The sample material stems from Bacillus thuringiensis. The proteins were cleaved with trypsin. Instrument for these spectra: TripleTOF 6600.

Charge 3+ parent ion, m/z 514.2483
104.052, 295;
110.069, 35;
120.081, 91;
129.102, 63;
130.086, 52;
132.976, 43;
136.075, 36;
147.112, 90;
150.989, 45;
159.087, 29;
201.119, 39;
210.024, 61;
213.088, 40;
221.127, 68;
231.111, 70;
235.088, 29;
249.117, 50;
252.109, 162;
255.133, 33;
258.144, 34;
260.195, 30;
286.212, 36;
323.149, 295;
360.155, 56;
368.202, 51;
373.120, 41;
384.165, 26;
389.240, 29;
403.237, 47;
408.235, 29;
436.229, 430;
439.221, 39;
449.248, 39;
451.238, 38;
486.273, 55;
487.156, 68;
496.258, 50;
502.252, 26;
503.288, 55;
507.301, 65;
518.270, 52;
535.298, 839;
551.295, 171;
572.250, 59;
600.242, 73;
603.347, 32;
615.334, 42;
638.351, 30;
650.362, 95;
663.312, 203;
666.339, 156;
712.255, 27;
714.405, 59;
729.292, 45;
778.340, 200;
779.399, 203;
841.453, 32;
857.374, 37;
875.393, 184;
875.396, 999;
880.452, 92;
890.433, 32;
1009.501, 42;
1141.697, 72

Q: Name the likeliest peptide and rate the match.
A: NHAIVMPDC[Carbamidomethyl]NLEK (very high)

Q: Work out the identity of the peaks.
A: 104.052: imm(M), 110.069: imm(H), 129.102: y1-H2O, 130.086: y1-NH3, 147.112: y1, 213.088: PD internal, 252.109: b2, 258.144: y2-H2O, 323.149: b3, 373.120: PDC[Carbamidomethyl] internal, 389.240: y3, 408.235: a4, 436.229: b4, 503.288: y4, 507.301: a5, 518.270: b5-NH3, 535.298: b5, 600.242: PDC[Carbamidomethyl]NL internal, 663.312: y5, 666.339: b6, 729.292: PDC[Carbamidomethyl]NLE internal, 778.340: y6, 857.374: y7-H2O, 875.393: y7

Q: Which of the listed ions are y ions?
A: y1, y3, y4, y5, y6 and y7.